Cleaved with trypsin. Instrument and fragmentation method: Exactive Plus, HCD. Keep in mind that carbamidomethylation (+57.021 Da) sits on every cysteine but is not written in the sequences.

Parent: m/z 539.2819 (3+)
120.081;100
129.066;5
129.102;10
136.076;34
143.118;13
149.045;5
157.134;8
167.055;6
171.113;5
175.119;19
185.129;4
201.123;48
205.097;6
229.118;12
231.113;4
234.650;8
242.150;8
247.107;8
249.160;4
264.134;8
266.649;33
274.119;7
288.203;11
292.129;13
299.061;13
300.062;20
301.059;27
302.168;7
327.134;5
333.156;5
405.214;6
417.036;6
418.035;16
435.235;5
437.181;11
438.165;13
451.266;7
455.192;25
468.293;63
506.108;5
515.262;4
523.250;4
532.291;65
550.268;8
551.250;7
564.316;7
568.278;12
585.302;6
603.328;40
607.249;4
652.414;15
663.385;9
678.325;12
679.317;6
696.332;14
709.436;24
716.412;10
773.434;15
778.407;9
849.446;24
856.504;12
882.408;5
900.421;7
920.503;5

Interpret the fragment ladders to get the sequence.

The precursor, m/z 539.2819 with charge state 3+, has neutral mass 1614.824 Da.

y series from the C-terminal end, starting value H2O + H+ (19.018):
y1 175.119: +156.101 = R
y2 288.203: +113.084 = L/I
y3 435.235: +147.032 = M(+15.99)
y4 532.291: +97.056 = P
y5 603.328: +71.037 = A
y6 716.412: +113.084 = L/I
y7 773.434: +57.022 = G
y8 920.503: +147.069 = F
Subtracting the last y ion from MH+: 695.33 = a gap of unknown composition

In the b series, reading runs from the N-terminus and begins at a proton (1.007):
b2 292.129: +291.122 = perhaps Q + Y (order unknown)
b3 455.192: +163.063 = Y
b4 568.278: +113.086 = L/I
b5 696.332: +128.054 = Q
b7 900.421: +204.089 = perhaps F + G (order unknown)

These steps get as far as [291.122]YLQFGLAPM(+15.99)LR, leaving the gaps open. Each L may be isoleucine.

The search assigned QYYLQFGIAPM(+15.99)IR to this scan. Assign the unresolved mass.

- QY: calculated 291.122, observed 291.122
The whole peptide comes to 1614.823 Da, against 1614.824 measured.

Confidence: 99%
Fragment assignments: 120.081 F immonium, 136.076 Y immonium, 143.118 internal-GI-CO, 157.134 internal-IA-CO, 171.113 internal-GI, 175.119 y1, 185.129 internal-IA, 205.097 internal-FG, 234.650 y4-CH4SO 2+, 242.150 internal-LQ, 264.134 a2, 266.649 y4 2+, 274.119 b2-H2O, 288.203 y2, 292.129 b2, 302.168 y5 2+, 327.134 internal-YY, 333.156 internal-QFG, 405.214 internal-YLQ, 435.235 y3, 437.181 b3-H2O, 438.165 b3-NH3, 455.192 b3, 468.293 y4-CH4SO, 515.262 y4-NH3, 532.291 y4, 550.268 b4-H2O, 551.250 b4-NH3, 568.278 b4, 603.328 y5, 652.414 y6-CH4SO, 678.325 b5-H2O, 696.332 b5, 709.436 y7-CH4SO, 716.412 y6, 773.434 y7, 856.504 y8-CH4SO, 882.408 b7-H2O, 900.421 b7, 920.503 y8
Further peaks fit a co-eluting peptide: DIADVFEIR (2+), giving 229.118 b2, 564.316 y4, 663.385 y5, 778.407 y6, 849.446 y7